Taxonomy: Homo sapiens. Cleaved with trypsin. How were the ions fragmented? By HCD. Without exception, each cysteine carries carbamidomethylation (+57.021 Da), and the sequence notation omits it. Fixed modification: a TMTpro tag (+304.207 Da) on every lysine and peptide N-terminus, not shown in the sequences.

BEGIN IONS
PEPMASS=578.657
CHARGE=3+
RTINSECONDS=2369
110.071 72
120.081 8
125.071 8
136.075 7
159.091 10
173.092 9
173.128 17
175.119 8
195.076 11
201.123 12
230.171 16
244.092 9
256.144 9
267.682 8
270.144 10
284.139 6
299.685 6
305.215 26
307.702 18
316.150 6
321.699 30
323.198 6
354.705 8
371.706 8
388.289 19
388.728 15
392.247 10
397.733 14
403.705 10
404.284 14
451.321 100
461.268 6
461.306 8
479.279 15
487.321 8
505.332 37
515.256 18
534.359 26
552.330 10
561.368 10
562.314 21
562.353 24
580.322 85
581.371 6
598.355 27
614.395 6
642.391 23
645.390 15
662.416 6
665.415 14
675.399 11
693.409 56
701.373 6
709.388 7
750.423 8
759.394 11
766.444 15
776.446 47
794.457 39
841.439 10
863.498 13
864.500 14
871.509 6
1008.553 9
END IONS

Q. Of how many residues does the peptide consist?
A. The peptide is 10 residues long.

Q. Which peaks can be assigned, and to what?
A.
451.321	y1
598.355	y2
299.685	y2++
841.439	y4
392.247	b1
479.279	b2
580.322	b3
693.409	b4
794.457	b5
1008.553	b7
534.359	y2-CH4SO
267.682	y2-CH4SO++
662.416	y3-CH4SO
709.388	y3-NH3
461.268	b2-H2O
562.314	b3-H2O
675.399	b4-H2O
776.446	b5-H2O
552.330	a3
665.415	a4
173.128	internal-TV-CO
201.123	internal-TV
244.092	internal-DQ
316.150	internal-TVD
305.215	cleaved tag

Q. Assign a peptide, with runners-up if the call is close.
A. SSTITVDQM(ox)K (prob. 0.99)

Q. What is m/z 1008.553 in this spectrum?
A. The signal at m/z 1008.553 is annotated b7: the first 7 residues (SSTITVD), charge 1+.

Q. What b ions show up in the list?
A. b1, b2, b3, b4, b5 and b7.

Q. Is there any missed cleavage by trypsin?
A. No missed cleavages.

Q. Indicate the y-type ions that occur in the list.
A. y1, y2 and y4.